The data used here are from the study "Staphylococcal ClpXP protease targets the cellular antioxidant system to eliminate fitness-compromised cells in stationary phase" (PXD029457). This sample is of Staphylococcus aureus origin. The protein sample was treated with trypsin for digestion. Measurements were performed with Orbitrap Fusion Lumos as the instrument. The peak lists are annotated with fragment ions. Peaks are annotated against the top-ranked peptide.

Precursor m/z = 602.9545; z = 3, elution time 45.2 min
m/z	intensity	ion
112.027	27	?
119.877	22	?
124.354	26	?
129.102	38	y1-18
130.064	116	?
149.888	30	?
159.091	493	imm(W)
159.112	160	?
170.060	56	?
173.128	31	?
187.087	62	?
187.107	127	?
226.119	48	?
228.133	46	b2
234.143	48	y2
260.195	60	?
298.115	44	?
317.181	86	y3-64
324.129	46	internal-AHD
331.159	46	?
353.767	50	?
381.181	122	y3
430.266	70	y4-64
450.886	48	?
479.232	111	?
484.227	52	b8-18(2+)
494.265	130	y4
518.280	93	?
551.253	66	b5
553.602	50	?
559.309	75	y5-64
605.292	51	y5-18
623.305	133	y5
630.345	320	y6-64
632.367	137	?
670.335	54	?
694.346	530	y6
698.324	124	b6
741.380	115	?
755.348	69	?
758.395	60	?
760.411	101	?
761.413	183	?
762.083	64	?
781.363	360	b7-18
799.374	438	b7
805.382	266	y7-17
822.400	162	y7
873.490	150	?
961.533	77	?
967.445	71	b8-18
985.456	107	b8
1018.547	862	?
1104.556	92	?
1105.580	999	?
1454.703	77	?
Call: VQAHDFTWQAEIM(+15.99)SK, 0.99
Molecular formula: C80H119N21O25S
Error: +0.6 ppm
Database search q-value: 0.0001
Order not shown by the fragments: V1-Q2, A3-D5, S14-K15